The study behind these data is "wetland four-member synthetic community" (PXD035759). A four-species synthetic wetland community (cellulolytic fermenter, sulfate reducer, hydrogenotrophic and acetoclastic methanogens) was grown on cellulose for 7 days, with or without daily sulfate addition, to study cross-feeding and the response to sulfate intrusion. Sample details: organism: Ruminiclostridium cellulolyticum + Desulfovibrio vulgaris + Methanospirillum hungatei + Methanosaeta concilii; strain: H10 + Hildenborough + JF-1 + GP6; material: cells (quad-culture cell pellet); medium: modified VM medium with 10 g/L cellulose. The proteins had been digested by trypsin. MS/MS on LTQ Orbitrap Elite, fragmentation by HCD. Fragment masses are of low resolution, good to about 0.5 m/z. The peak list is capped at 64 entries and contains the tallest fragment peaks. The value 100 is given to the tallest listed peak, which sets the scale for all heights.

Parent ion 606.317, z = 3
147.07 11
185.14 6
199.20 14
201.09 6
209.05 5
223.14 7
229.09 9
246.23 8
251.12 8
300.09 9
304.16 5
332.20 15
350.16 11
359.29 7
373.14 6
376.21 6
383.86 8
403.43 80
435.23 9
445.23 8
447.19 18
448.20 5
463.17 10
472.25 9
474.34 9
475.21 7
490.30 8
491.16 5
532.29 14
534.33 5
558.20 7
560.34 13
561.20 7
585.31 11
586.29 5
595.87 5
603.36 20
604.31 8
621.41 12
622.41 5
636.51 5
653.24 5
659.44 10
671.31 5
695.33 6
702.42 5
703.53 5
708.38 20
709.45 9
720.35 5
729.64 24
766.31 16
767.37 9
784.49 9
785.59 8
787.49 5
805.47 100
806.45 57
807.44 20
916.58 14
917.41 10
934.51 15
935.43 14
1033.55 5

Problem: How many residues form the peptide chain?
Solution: Its length is 16 residues.

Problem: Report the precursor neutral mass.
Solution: In daltons, 1815.929, from (m/z − 1.00728) × 3.

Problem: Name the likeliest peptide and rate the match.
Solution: YSVIYSAVEPSFDIVK
Chance of being right: 0.99

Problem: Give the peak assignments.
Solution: y7 (805.47) | y7++ (403.43) | y7 isotope (806.45) | y5-H2O (603.36) | y6 (708.38) | b7-H2O (766.31) | b3-H2O (332.20) | y8 (934.51) | y5 (621.41) | y1 (147.07) | b3 (350.16) | b4 (463.17) | b7-H2O isotope (767.37) | a4 (435.23) | y2-NH3 (229.09) | y6 isotope (709.45) | y4 (474.34) | b2 (251.12) | y2 (246.23) | b4-H2O (445.23) | a2 (223.14) | y3 (359.29) | b6-H2O (695.33) | y5 isotope (622.41) | y9 (1033.55) | y7-H2O (787.49)

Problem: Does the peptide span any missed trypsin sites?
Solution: Zero missed sites.

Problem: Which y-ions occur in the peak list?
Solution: y1, y2, y3, y4, y5, y6, y7, y8 and y9.

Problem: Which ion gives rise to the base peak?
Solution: The annotation at m/z 805.47 is y7, which stands for the last 7 residues (PSFDIVK), charge 1+.

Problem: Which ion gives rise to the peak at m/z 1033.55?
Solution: The m/z 1033.55 peak is y9, meaning the last 9 residues (VEPSFDIVK), charge 1+.